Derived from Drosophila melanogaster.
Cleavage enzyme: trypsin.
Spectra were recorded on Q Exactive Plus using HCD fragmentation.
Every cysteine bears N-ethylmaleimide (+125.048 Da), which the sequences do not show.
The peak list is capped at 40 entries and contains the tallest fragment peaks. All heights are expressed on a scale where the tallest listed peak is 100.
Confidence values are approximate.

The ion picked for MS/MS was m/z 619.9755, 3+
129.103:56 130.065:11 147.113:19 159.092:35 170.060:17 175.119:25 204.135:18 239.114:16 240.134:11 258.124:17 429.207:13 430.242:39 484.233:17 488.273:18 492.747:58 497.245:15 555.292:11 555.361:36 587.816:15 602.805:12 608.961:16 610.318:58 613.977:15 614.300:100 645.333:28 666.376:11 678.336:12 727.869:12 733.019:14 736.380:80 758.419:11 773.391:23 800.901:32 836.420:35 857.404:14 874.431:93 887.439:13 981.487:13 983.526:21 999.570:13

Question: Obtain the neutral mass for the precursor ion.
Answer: 1856.905 Da, which is the difference m/z − 1.00728 multiplied by 3.

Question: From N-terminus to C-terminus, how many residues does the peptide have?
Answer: Peptide length = 16 residues.

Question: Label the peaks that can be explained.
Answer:
imm. W: 159.09
y1: 175.12
b2: 258.12
b7-NH3++: 429.21
y4: 430.24
y9-NH3++: 484.23
int PRPH: 488.27
y9++: 492.75
p-H2O+++: 613.98
p-NH3+++: 614.30
y6: 645.33
y13-NH3++: 727.87
y13++: 736.38
y7: 773.39
y14++: 800.90
y15++: 836.42
b7-NH3: 857.40
b7: 874.43
y8: 887.44

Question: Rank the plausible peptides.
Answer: WAEPRPHPNQSQPSAR 0.99

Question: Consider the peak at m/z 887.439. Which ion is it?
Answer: m/z 887.439 = y8; the last 8 residues (NQSQPSAR), charge 1+.

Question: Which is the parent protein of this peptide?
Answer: RE03681p (Q6AWL1), residues 75 to 90 (not unique: other genes encoding it, 1).

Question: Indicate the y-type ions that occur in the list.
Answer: y1, y4, y6, y7, y8, y9, y13, y14 and y15.

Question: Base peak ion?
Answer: Ion: p-NH3+++. m/z: 614.300. Corresponds to the whole peptide after loss of ammonia.